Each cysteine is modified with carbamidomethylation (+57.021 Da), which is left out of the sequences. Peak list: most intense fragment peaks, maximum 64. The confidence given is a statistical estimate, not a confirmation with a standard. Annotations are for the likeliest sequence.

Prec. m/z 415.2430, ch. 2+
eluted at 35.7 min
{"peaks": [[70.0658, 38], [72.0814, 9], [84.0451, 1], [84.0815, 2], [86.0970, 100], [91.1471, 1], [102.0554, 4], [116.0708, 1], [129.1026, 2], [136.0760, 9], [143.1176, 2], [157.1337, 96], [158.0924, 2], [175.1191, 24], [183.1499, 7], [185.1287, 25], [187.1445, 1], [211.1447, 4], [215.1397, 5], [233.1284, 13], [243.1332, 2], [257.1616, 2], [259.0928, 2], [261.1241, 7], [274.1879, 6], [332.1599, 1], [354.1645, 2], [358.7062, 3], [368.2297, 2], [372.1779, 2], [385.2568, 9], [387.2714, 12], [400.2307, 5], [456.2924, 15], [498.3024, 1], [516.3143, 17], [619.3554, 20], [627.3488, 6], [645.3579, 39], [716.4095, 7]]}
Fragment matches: 175.1191 = y(1), 274.1879 = y(2), 387.2714 = y(3), 516.3143 = y(4), 645.3579 = y(5), 185.1287 = b(2), 158.0924 = y(1)-17, 257.1616 = y(2)-17, 498.3024 = y(4)-18, 627.3488 = y(5)-18, 157.1337 = a(2), 215.1397 = internal LE-28, 243.1332 = internal LE, 259.0928 = internal EE, 354.1645 = internal LEE-18, 372.1779 = internal LEE, 72.0814 = imm V, 84.0451 = imm E-18, 86.0970 = imm L/I, 102.0554 = imm E
Ranking:
* ALEEIVR - 0.85
* ALEELVR - 0.10
Chemical formula: C36H64N10O12 | Calculated monoisotopic mass: 828.4705 Da | Intensity explained: 71% | Neutral mass: 828.471 Da
Likely co-fragmented peptide: IPYAPIR/2 at m/z 415.25, with 211.1447 = b(2), 385.2568 = y(3), 456.2924 = y(4), 619.3554 = y(5), 716.4095 = y(6)

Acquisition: The sample derives from Microbacterium sp. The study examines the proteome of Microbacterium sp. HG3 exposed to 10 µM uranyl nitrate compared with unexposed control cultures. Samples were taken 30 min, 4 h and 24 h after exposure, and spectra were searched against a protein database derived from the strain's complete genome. Recorded for this sample: strain: HG3. The enzyme used for digestion was trypsin. Mass spectrometer: Q Exactive HF.